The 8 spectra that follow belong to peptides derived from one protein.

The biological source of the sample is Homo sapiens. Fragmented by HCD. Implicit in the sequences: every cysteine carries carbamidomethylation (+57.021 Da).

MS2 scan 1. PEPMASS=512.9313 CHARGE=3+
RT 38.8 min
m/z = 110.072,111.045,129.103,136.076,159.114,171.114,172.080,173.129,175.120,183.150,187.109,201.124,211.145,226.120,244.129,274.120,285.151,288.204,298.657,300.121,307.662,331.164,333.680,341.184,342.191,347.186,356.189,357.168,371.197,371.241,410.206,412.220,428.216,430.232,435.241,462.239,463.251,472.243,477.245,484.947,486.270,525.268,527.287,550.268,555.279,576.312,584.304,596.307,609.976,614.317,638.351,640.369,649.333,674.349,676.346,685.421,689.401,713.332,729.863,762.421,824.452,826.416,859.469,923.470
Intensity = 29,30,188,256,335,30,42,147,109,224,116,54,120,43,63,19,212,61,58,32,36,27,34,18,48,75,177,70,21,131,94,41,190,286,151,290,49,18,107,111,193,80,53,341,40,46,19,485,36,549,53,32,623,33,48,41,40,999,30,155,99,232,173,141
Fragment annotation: 136.076 Y immonium, 159.114 a2, 175.120 y1, 183.150 internal PL-CO, 187.109 b2, 211.145 internal PL, 244.129 internal KD, 288.204 y2, 298.657 b6-H2O²⁺, 300.121 internal DPS, 307.662 b6²⁺, 341.184 internal KDP, 347.186 b7-H2O²⁺, 356.189 b7²⁺, 357.168 y5²⁺, 371.241 y3-CH4SO, 412.220 b4-H2O, 428.216 internal KDPS, 430.232 b4, 435.241 y3, 462.239 y7²⁺, 486.270 y4-CH4SO, 527.287 b5, 550.268 y4, 596.307 b6-H2O, 614.317 b6, 649.333 y5-CH4SO, 713.332 y5, 762.421 y6-CH4SO, 824.452 b8, 826.416 y6, 859.469 y7-CH4SO, 923.470 y7
Top candidate: SVKDPSPLYDM[Oxidation]LR
Probability correct: 0.99
Also possible: none close

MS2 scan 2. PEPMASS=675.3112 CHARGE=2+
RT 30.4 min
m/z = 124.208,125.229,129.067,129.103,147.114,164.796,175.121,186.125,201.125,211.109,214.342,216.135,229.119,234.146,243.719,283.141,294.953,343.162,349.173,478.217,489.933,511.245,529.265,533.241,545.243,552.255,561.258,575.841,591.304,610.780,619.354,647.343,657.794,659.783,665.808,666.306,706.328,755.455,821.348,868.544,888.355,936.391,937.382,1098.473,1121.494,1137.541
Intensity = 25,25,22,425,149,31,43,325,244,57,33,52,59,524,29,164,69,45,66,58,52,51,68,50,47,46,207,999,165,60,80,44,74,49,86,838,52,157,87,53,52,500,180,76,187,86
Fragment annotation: 129.103 y1-H2O, 147.114 y1, 186.125 internal GK, 201.125 a2, 211.109 b2-H2O, 216.135 y2-H2O, 229.119 b2, 234.146 y2, 349.173 y3, 478.217 y4, 529.265 b5, 552.255 y10-H2O²⁺, 561.258 y10²⁺, 591.304 y5, 610.780 y11²⁺, 666.306 precursor-H2O²⁺, 706.328 y6, 821.348 y7, 936.391 y8, 1098.473 b10-H2O, 1121.494 y10
Top candidate: EVGKN[Deamidated]DDLEDSK
Probability correct: 0.99
Also possible: none close

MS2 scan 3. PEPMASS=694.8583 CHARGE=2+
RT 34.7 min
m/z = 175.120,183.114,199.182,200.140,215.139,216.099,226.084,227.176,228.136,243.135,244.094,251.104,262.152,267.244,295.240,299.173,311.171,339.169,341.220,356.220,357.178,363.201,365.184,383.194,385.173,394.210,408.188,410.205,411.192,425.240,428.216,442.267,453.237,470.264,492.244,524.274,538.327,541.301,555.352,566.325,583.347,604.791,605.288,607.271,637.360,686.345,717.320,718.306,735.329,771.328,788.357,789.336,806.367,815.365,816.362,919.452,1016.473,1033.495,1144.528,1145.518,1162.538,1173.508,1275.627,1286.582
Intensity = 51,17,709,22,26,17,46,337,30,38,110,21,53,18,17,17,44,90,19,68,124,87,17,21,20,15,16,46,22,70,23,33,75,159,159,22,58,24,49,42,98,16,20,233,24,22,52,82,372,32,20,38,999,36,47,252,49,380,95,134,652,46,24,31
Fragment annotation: 175.120 y1, 199.182 a2, 200.140 internal NL-CO, 215.139 internal IE-CO, 216.099 internal EN-CO, 226.084 internal EN-H2O, 227.176 b2, 228.136 internal NL, 243.135 internal IE, 244.094 internal EN, 262.152 y2, 299.173 internal NLA, 339.169 internal IEN-H2O, 356.220 b3, 357.178 internal IEN, 363.201 y3, 428.216 internal ENLA, 442.267 a4, 453.237 b4-NH3, 470.264 b4, 492.244 y4, 555.352 a5, 566.325 b5-NH3, 583.347 b5, 607.271 y5, 637.360 b6-NH3, 686.345 precursor-NH3²⁺, 717.320 y6-H2O, 718.306 y6-NH3, 735.329 y6, 788.357 y7-H2O, 789.336 y7-NH3, 806.367 y7, 919.452 y8, 1016.473 y9-NH3, 1033.495 y9, 1144.528 y10-H2O, 1145.518 y10-NH3, 1162.538 y10, 1275.627 y11
Top candidate: LIENLAQDETSR
Probability correct: 0.99
Also possible: none close

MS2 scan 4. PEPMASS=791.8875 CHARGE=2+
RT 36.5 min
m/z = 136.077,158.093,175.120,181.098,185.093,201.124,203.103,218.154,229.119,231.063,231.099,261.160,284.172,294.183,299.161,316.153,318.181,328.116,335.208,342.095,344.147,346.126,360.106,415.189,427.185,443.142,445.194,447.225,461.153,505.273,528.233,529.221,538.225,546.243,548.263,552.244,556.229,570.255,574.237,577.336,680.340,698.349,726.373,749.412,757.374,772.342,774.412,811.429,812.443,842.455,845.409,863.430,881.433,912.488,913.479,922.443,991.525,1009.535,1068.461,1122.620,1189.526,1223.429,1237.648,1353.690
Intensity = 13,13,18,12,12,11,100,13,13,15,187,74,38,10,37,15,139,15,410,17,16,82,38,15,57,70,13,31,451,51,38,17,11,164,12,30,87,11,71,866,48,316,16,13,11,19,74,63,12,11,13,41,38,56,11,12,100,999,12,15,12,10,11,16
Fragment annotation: 201.124 internal DI-CO, 203.103 a2, 229.119 internal DI, 231.063 internal DD, 231.099 b2, 284.172 y2, 328.116 b3-H2O, 342.095 internal EDD-H2O, 344.147 internal DDI, 346.126 b3, 360.106 internal EDD, 443.142 b4-H2O, 461.153 b4, 505.273 y9²⁺, 546.243 a5, 552.244 internal PTSEH, 556.229 b5-H2O, 574.237 b5, 680.340 y6-H2O, 698.349 y6, 772.342 b7, 811.429 y7, 912.488 y8, 991.525 y9-H2O, 1009.535 y9, 1122.620 y10, 1237.648 y11
Top candidate: TEDDIPTLPTSEHK
Probability correct: 0.99
Also possible: none close

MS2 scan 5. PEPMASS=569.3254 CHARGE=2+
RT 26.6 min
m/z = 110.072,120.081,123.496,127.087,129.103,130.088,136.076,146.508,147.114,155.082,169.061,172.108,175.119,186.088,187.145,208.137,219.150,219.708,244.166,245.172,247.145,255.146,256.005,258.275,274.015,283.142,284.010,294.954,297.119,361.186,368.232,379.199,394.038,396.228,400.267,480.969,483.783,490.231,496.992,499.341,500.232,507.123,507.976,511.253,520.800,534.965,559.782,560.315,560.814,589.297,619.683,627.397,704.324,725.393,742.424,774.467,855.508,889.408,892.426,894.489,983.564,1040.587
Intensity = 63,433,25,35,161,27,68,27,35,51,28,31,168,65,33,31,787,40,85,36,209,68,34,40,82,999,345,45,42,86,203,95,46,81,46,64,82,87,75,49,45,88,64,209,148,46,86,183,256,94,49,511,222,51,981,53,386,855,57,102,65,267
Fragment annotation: 127.087 a2, 129.103 y1-H2O, 130.088 y1-NH3, 147.114 y1, 155.082 b2, 186.088 internal GQ, 244.166 y2, 255.146 a3, 283.142 b3, 368.232 a4, 379.199 b4-NH3, 396.228 b4, 400.267 y3, 499.341 y4, 511.253 b5, 520.800 y9²⁺, 560.315 precursor-H2O²⁺, 560.814 precursor-NH3²⁺, 627.397 y5, 725.393 y6-NH3, 742.424 y6, 855.508 y7, 894.489 b8, 983.564 y8, 1040.587 y9
Top candidate: PGQIN[Deamidated]QVRPK
Probability correct: 0.99
Also possible: none close

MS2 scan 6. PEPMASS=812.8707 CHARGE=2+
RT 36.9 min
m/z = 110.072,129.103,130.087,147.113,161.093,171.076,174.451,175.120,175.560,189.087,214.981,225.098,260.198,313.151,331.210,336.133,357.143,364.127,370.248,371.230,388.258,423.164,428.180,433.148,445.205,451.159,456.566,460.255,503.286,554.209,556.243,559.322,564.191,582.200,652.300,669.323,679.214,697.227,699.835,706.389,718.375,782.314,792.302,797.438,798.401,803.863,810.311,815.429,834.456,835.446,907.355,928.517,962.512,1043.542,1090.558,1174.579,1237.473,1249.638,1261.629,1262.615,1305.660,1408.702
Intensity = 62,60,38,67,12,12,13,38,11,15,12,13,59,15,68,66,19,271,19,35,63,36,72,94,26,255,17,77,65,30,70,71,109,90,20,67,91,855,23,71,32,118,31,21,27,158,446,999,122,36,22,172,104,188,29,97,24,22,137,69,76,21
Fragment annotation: 110.072 H immonium, 129.103 y1-H2O, 130.087 y1-NH3, 147.113 y1, 225.098 internal HS, 260.198 y2, 313.151 internal PSQ, 336.133 a3, 364.127 b3, 370.248 y3-H2O, 371.230 y3-NH3, 388.258 y3, 423.164 a4, 428.180 internal PSQD, 433.148 b4-H2O, 451.159 b4, 503.286 y4, 554.209 a5, 564.191 b5-H2O, 582.200 b5, 669.323 internal PSQDQL, 679.214 b6-H2O, 697.227 b6, 699.835 y12²⁺, 718.375 y6, 782.314 a7, 792.302 b7-H2O, 798.401 y7-NH3, 803.863 precursor-H2O²⁺, 810.311 b7, 815.429 y7, 928.517 y8, 1043.542 y9, 1174.579 y10, 1237.473 b11
Top candidate: [Gln->pyro-Glu]-QDHSMDIPSQDQLK
Probability correct: 0.99
Also possible: none close

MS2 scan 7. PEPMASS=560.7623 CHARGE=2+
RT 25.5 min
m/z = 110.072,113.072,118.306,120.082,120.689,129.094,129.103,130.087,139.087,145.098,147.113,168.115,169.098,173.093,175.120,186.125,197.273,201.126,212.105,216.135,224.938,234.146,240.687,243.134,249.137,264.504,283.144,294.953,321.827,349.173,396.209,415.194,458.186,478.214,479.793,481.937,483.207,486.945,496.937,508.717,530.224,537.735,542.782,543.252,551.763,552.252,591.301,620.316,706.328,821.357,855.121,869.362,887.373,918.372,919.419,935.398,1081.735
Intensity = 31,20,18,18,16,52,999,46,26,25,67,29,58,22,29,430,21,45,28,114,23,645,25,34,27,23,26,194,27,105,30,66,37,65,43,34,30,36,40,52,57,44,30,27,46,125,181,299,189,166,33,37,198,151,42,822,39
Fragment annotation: 129.103 y1-H2O, 130.087 y1-NH3, 147.113 y1, 168.115 b2-H2O, 169.098 b2-NH3, 186.125 b2, 216.135 y2-H2O, 234.146 y2, 243.134 internal LE, 283.144 b3-NH3, 349.173 y3, 415.194 b4, 478.214 y4, 530.224 b5, 552.252 precursor-NH3²⁺, 591.301 y5, 706.328 y6, 821.357 y7, 869.362 b8-H2O, 887.373 b8, 918.372 y8-NH3, 935.398 y8
Top candidate: GKNDDLEDSK
Probability correct: 0.99
Also possible: none close

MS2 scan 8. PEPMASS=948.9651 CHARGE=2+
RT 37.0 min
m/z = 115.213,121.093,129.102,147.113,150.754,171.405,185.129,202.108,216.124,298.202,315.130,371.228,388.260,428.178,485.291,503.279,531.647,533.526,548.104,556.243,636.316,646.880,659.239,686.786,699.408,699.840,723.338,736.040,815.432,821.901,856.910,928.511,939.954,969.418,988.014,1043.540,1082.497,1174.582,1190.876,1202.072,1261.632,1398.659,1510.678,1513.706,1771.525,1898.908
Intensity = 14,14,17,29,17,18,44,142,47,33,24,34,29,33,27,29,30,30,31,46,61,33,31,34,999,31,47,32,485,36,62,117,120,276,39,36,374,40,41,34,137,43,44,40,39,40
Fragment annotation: 129.102 y1-H2O, 147.113 y1, 185.129 b2, 315.130 internal AQD, 371.228 y3-NH3, 388.260 y3, 428.178 internal PSQD, 503.279 y4, 636.316 b6, 699.840 y12²⁺, 723.338 b7, 815.432 y7, 856.910 y15²⁺, 928.511 y8, 939.954 precursor-H2O²⁺, 969.418 b9, 1043.540 y9, 1082.497 b10, 1174.582 y10, 1261.632 y11, 1398.659 y12, 1513.706 y13
Top candidate: ALAQDHSMDIPSQDQLK
Probability correct: 0.99
Also possible: none close

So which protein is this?
Protein Mdm4 (MDM4, O15151).

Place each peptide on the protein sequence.
PGQINQVRPK (21-30), SVKDPSPLYDMLR (91-103), ALAQDHSMDIPSQDQLK (121-137), QDHSMDIPSQDQLK (124-137), TEDDIPTLPTSEHK (151-164), LIENLAQDETSR (174-185), EVGKNDDLEDSK (277-288), GKNDDLEDSK (279-288).

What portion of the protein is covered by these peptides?
78 of the 490 residues, or 16%.